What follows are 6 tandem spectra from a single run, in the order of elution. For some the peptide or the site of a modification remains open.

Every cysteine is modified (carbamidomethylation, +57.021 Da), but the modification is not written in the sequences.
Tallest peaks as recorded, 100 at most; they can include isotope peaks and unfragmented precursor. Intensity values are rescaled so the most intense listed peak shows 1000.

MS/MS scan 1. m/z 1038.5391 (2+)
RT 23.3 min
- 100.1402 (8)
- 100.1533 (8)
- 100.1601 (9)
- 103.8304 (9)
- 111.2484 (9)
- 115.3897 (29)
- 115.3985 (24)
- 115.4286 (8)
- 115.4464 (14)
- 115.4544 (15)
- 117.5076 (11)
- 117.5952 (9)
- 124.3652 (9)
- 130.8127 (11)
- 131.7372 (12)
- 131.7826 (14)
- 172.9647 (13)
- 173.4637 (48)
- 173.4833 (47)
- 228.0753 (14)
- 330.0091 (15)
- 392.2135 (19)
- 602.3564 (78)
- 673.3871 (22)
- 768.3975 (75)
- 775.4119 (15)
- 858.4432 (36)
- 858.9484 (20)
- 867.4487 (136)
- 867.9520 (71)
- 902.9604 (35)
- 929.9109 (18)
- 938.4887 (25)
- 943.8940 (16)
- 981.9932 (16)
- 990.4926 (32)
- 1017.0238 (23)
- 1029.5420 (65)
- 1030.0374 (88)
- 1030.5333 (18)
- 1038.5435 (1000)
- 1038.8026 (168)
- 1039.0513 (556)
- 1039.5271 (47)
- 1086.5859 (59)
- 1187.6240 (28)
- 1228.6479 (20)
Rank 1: LSAAPTPHNTPSGTAAPISSAK
Conf.: 0.99
Molecular formula: C89H146N26O31; Calculated mass: 2075.0647 Da; Error: -0.5 ppm; Explained intensity: 79%; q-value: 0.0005; Observed mass: 2075.064 Da
Annotation: 392.2135 [y4] | 602.3564 [y6] | 673.3871 [y7] | 768.3975 [y16(2+)] | 775.4119 [b8] | 858.4432 [y18-H2O(2+)] | 858.9484 [y18-H2O(2+) isotope] | 867.4487 [y18(2+)] | 867.9520 [y18(2+) isotope] | 902.9604 [y19(2+)] | 938.4887 [y20(2+)] | 981.9932 [y21(2+)] | 990.4926 [b10] | 1029.5420 [p-H2O(2+)] | 1030.0374 [p-H2O(2+) isotope] | 1030.5333 [p-H2O(2+) 2nd isotope] | 1038.5435 [p(2+)] | 1039.0513 [p(2+) isotope] | 1086.5859 [y12] | 1187.6240 [y13]

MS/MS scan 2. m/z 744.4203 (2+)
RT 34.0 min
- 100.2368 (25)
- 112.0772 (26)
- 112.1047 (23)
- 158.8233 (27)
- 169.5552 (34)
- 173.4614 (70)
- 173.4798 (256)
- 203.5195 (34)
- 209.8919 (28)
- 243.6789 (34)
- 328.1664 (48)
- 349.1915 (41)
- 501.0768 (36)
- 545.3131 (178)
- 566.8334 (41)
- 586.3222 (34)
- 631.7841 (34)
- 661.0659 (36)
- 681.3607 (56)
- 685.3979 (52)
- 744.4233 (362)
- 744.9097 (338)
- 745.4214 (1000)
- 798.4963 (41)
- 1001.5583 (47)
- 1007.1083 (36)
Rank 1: LNEPVHIVVGTPGR
Conf.: 0.90
Molecular formula: C66H110N20O19; Calculated mass: 1486.8256 Da; Error: +0.3 ppm; Explained intensity: 18%; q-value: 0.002; Observed mass: 1486.826 Da
Annotation: 586.3222 [y6] | 685.3979 [y7] | 744.4233 [p(2+)] | 798.4963 [y8] | 1001.5583 [b9]

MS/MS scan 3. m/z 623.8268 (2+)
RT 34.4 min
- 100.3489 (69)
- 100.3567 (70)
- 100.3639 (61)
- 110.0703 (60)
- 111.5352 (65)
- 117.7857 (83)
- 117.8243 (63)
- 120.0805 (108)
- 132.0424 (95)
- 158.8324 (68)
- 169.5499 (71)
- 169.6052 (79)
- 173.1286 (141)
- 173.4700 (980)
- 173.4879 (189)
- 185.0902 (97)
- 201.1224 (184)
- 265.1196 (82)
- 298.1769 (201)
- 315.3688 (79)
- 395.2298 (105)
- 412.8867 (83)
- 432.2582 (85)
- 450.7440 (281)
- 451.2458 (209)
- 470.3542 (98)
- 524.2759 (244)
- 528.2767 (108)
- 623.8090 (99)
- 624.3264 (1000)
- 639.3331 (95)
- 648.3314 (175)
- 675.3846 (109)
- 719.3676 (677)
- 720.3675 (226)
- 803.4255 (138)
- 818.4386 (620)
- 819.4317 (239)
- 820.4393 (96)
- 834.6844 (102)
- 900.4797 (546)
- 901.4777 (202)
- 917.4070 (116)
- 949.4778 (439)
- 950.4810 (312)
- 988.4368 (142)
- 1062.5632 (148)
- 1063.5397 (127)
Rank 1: SPIMVATDVASR
Conf.: 0.99
Molecular formula: C52H91N15O18S; Calculated mass: 1245.6387 Da; Error: +0.3 ppm; Explained intensity: 31%; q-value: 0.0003; Observed mass: 1245.639 Da
Annotation: 185.0902 [b2] | 298.1769 [b3] | 432.2582 [y4] | 648.3314 [y6] | 719.3676 [y7] | 720.3675 [y7 isotope] | 818.4386 [y8] | 949.4778 [y9] | 950.4810 [y9 isotope] | 1062.5632 [y10]

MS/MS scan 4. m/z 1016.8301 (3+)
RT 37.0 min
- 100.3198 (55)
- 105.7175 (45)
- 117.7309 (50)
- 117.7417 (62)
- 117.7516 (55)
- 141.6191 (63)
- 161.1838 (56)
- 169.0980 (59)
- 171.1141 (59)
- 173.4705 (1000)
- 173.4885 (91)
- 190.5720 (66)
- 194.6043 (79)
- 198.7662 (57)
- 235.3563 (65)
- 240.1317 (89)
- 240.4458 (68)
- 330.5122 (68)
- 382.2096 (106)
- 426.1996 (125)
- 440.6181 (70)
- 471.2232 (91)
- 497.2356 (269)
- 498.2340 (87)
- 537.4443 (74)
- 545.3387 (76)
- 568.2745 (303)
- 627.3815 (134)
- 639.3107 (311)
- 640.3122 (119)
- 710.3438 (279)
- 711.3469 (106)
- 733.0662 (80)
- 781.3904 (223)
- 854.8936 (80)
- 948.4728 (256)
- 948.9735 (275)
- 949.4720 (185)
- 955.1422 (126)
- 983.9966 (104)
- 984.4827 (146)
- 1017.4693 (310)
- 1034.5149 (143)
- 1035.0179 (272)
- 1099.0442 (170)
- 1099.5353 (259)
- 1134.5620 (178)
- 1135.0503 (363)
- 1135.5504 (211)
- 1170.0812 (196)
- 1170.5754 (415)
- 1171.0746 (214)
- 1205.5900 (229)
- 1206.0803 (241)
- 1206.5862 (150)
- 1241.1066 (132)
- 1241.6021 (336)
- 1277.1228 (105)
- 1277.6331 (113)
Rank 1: ADPAAAAAAAAETAPAADAESDKSPAEPAAAAVK
Conf.: 0.90
Molecular formula: C128H206N36O50; Calculated mass: 3047.4684 Da; Error: +0.0 ppm; Explained intensity: 53%; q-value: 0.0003; Observed mass: 3047.468 Da
Annotation: 382.2096 [int(PAAAA)] | 426.1996 [b5] | 497.2356 [b6] | 498.2340 [b6 isotope] | 568.2745 [b7] | 627.3815 [y7] | 639.3107 [b8] | 640.3122 [b8 isotope] | 710.3438 [b9] | 711.3469 [b9 isotope] | 781.3904 [b10] | 948.4728 [y20(2+)] | 948.9735 [y20(2+) isotope] | 949.4720 [y20(2+) 2nd isotope] | 983.9966 [y21(2+)] | 1034.5149 [y22(2+)] | 1035.0179 [y22(2+) isotope] | 1099.0442 [y23(2+)] | 1134.5620 [y24(2+)] | 1170.0812 [y25(2+)] | 1170.5754 [y25(2+) isotope] | 1171.0746 [y25(2+) 2nd isotope] | 1205.5900 [y26(2+)] | 1241.1066 [y27(2+)] | 1241.6021 [y27(2+) isotope]

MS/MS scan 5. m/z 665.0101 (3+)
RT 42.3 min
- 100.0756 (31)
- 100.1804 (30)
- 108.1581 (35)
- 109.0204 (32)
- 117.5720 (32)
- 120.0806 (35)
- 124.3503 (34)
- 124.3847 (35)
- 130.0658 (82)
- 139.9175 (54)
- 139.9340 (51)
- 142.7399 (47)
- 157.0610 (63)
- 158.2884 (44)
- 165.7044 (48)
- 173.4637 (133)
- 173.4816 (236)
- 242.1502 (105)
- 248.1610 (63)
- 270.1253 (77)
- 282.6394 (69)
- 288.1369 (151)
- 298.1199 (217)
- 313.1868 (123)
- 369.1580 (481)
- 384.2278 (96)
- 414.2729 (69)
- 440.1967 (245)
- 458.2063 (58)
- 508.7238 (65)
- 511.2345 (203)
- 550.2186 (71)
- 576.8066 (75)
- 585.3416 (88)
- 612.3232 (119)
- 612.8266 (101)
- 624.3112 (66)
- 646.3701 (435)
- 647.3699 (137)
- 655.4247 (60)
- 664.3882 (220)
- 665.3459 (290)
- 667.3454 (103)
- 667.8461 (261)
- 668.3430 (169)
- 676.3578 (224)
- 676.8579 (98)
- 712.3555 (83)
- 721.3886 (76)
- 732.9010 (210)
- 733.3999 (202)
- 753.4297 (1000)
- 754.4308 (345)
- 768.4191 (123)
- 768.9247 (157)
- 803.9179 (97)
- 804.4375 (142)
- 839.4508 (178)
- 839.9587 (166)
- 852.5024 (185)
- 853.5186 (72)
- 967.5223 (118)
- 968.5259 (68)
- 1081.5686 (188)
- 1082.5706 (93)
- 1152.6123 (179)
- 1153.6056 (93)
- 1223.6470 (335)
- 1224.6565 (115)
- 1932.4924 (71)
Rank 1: EWAAALQAANDVPAHSLTK
Conf.: 0.99
Molecular formula: C88H137N25O28; Calculated mass: 1992.0065 Da; Error: +1.0 ppm; Explained intensity: 70%; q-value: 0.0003; Observed mass: 1992.008 Da
Annotation: 242.1502 [int(LQ)] | 248.1610 [y2] | 288.1369 [a2] | 298.1199 [b2-H2O] | 313.1868 [int(ALQ)] | 369.1580 [b3-H2O] | 384.2278 [int(AALQ)] | 440.1967 [b4-H2O] | 458.2063 [b4] | 511.2345 [b5-H2O] | 576.8066 [y11(2+)] | 585.3416 [y5] | 612.3232 [y12(2+)] | 612.8266 [y12(2+) isotope] | 624.3112 [b6-H2O] | 667.3454 [y13-H2O(2+)] | 667.8461 [y13-NH3(2+)] | 668.3430 [y13-NH3(2+) isotope] | 676.3578 [y13(2+)] | 676.8579 [y13(2+) isotope] | 732.9010 [y14(2+)] | 733.3999 [y14(2+) isotope] | 753.4297 [y7] | 754.4308 [y7 isotope] | 768.4191 [y15(2+)] | 768.9247 [y15(2+) isotope] | 803.9179 [y16(2+)] | 839.4508 [y17(2+)] | 839.9587 [y17(2+) isotope] | 852.5024 [y8] | 967.5223 [y9] | 968.5259 [y9 isotope] | 1081.5686 [y10] | 1082.5706 [y10 isotope] | 1152.6123 [y11] | 1153.6056 [y11 isotope] | 1223.6470 [y12] | 1224.6565 [y12 isotope]

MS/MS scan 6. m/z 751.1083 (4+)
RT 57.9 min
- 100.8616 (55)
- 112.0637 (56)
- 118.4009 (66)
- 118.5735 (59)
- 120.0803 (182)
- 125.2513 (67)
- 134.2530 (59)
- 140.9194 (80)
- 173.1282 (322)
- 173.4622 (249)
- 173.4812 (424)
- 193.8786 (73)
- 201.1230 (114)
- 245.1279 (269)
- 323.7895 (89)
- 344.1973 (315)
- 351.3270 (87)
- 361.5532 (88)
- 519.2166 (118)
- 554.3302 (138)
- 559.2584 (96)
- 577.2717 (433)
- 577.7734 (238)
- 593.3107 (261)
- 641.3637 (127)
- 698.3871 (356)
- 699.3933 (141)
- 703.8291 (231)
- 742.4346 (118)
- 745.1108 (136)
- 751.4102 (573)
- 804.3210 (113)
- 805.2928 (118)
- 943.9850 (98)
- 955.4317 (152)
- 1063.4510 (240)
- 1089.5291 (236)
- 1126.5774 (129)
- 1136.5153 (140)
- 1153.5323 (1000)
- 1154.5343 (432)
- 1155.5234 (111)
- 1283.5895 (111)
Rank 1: TVPFVPISGFQGDNM(ox)IEPTTNM(ox)PWYK
Conf.: 0.60
Observed mass: 3000.404 Da
Annotation: 120.0803 [immonium F] | 173.1282 [a2] | 201.1230 [b2] | 344.1973 [int(VPF)] | 554.3302 [int(PFVPI)] | 577.2717 [y9(2+)] | 577.7734 [y9(2+) isotope] | 593.3107 [y4] | 641.3637 [b6] | 955.4317 [y7] | 1089.5291 [y9-CH4SO] | 1136.5153 [y9-NH3] | 1153.5323 [y9] | 1154.5343 [y9 isotope]

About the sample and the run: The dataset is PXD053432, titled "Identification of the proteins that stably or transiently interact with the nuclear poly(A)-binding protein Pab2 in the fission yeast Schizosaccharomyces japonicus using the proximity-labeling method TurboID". The sample under study is from Schizosaccharomyces japonicus. Cells lysed in RIPA buffer; biotinylated proteins captured on streptavidin beads, trypsin-digested, desalted on SOLAµ plates; label-free nanoLC-MS/MS (Easy-nLC 1200, 60-min C18 gradient) on Orbitrap Fusion; MaxQuant search. Sample conditions: material: vegetative cells; genotype: Pab2-TurboID fusion; treatment: bait: Pab2-TurboID proximity labeling; extract: streptavidin enrichment of biotinylated proteins. The peptides result from digestion with trypsin. Fragmentation: HCD; instrument: Orbitrap Fusion.